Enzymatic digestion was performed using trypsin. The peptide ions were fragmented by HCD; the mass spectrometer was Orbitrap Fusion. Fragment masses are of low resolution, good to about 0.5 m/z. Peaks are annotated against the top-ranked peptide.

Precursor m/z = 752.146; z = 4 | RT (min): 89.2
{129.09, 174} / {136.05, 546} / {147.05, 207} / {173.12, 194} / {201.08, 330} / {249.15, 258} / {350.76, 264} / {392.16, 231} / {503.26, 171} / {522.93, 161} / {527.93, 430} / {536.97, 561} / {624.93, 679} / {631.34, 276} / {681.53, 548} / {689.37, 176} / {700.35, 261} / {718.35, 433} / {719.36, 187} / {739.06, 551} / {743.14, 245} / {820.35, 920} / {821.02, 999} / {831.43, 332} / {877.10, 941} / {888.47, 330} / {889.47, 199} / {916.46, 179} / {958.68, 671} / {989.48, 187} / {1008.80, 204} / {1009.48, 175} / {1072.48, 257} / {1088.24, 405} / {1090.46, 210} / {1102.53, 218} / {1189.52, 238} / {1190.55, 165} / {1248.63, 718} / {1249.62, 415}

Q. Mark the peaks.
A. y1 +K = 147.05, y10 = 1248.63, y10++ = 624.93, y11++ +I = 681.53, y12++ +D = 739.06, y13++ +Y = 820.35, y14++ +I = 877.10, y15++ +Y = 958.68, y16++ +T = 1008.80, y18++ +GT = 1088.24, b4 = 503.26, b5 +Q = 631.34, b6 +S = 718.35, b7 +L = 831.43, b8 +G = 888.47, b9 +T = 989.48, b10 +T = 1090.46, b23+++ = 916.46, b6-H2O = 700.35, b10-H2O = 1072.48, a1 or y1-H2O = 129.09, Y immonium = 136.05, b6 isotope = 719.36, b8 isotope = 889.47, y10 isotope = 1249.62

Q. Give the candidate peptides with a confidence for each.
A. {"RFQAQSLGTTYIYDIPEMFRQSLIK": "99%"}

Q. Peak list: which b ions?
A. b4, b5, b6, b7, b8, b9, b10 and b23.

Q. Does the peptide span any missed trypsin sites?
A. The enzyme failed to cut after R1 and R20, giving a count of 2.

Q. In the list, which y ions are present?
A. y1, y10, y11, y12, y13, y14, y15, y16 and y18.